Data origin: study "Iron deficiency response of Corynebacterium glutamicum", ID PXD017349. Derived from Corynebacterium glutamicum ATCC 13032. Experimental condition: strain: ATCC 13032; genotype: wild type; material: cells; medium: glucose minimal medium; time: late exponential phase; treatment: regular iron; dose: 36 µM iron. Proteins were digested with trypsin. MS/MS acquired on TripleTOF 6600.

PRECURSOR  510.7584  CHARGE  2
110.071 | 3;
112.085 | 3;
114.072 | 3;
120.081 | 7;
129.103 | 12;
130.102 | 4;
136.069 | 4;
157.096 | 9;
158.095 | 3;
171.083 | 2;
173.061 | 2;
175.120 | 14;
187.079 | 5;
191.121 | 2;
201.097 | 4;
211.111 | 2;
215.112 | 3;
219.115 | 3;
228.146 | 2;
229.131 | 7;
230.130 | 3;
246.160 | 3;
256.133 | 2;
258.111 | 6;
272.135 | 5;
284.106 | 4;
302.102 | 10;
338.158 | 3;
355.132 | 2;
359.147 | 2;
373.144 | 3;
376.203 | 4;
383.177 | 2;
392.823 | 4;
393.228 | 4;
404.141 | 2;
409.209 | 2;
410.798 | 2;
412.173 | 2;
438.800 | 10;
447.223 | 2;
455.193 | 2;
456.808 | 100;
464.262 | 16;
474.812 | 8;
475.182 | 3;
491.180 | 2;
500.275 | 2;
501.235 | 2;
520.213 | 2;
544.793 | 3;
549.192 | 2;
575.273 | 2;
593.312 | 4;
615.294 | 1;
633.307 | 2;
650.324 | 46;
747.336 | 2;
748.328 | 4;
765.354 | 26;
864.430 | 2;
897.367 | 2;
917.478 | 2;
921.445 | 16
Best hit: VGVDGEAFAR
How sure: 0.99
PTMs: none; Chemical formula: C44H69N13O15; Intensity explained: 49%; Bonds covered: 9 of 9; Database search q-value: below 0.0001; Protein: UDP-N-acetylmuramoyl-L-alanyl-D-glutamate--2,6-diaminopimelate ligase (murE, Q8NNN0); Residues: 327-336; Measured neutral mass: 1019.502 Da
Assignments:
120.08	imm. F
129.10	a2
157.10	b2
158.10	y1-NH3
175.12	y1
191.12	int(AF-CO)
219.12	int(AF)
228.15	y2-H2O
229.13	y2-NH3
246.16	y2
258.11	int(GEA)
302.10	int(DGE)
376.20	y3-NH3
383.18	y7++
393.23	y3
464.26	y4
593.31	y5
633.31	y6-NH3
650.32	y6
747.34	y7-H2O
748.33	y7-NH3
765.35	y7
864.43	y8
921.45	y9